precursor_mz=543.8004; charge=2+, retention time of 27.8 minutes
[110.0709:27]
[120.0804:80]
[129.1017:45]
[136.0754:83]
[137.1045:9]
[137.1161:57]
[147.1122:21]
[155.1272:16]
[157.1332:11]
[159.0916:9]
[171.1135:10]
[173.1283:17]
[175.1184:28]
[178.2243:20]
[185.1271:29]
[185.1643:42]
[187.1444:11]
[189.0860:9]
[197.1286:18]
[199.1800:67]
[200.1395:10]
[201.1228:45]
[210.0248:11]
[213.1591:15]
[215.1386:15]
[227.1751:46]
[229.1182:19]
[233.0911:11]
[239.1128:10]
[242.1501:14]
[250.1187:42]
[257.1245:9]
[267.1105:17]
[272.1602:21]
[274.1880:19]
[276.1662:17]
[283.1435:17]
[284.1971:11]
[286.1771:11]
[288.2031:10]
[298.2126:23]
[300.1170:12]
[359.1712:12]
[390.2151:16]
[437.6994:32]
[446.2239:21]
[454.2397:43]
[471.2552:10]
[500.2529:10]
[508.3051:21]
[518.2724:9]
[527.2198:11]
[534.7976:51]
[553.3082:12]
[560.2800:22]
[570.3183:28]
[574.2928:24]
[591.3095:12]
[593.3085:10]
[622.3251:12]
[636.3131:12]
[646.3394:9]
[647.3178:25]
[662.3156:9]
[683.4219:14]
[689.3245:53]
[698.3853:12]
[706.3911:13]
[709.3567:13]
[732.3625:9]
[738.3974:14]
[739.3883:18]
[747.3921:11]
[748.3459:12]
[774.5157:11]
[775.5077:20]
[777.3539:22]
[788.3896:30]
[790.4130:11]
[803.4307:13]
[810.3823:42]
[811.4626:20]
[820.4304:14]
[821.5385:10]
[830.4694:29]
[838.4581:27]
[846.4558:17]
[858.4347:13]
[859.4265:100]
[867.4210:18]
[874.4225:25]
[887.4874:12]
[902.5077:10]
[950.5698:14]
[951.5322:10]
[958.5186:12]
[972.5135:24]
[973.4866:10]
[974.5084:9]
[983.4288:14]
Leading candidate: QGAFLVNTAR(+10.01), probability 0.40; none of these, probability 0.60
Neutral mass: 1085.586 Da
Peak annotations: imm. F 120.0804 | y1 185.1271 | b3-H2O 239.1128 | b3 257.1245 | y4 471.2552 | b5-NH3 500.2529 | precursor-H2O^2 534.7976 | y5 570.3183 | y7 830.4694 | y9 958.5186

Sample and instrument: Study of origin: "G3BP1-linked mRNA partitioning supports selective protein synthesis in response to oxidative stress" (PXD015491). The sample originates from Homo sapiens. Conditions of this sample: strain: PC-3; material: cells; extract: streptavidin pull-down of APEX-biotinylated proteins; silac mix: light empty-vector APEX control and heavy APEX-G3BP1. For digestion, trypsin was used. MS/MS on Orbitrap Fusion Lumos, fragmentation by HCD.